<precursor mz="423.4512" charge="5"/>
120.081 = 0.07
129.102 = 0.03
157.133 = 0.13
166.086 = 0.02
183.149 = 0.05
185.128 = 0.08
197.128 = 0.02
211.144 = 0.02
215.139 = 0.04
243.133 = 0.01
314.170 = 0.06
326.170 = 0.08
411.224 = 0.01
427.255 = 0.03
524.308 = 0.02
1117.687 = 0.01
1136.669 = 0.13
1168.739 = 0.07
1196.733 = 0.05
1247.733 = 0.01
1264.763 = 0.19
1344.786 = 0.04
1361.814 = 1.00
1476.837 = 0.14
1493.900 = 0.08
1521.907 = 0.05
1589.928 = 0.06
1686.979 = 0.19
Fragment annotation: 166.086 -> y1 +F, 1136.669 -> y9, 1264.763 -> y10 +K, 1361.814 -> y11 +P, 1476.837 -> y12 +D, 1589.928 -> y13 +I, 1686.979 -> y14 +P, 185.128 -> b2 +AI, 314.170 -> b3 +E, 427.255 -> b4 +L, 524.308 -> b5 +P, 1247.733 -> y10-NH3, 1344.786 -> y11-NH3, 157.133 -> a2, 183.149 -> internal LP-CO, 211.144 -> internal LP, 215.139 -> internal IE-CO, 243.133 -> internal IE, 326.170 -> internal PID, 120.081 -> imm. F
Top candidate: AIELPIDPKLNKRRGFVF (very strong, 99%)
Modified residues: none | Molecular formula: C99H161N27O24 | Monoisotopic mass: 2112.2208 Da | Precursor mass error: -0.5 ppm | Matched intensity: 88% | Backbone bonds with an ion: 9 of 17 | Precursor neutral mass: 2112.220 Da

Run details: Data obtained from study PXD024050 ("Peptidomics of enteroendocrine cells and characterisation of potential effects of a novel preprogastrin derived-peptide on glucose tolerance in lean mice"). organism=Mus musculus. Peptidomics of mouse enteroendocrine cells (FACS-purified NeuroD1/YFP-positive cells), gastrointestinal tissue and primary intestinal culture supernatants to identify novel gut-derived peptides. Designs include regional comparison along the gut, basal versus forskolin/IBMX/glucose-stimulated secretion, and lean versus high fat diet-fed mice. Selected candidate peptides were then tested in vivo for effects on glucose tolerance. Keep in mind that nobody digested this sample with a protease before measuring it. These spectra were measured on Q Exactive.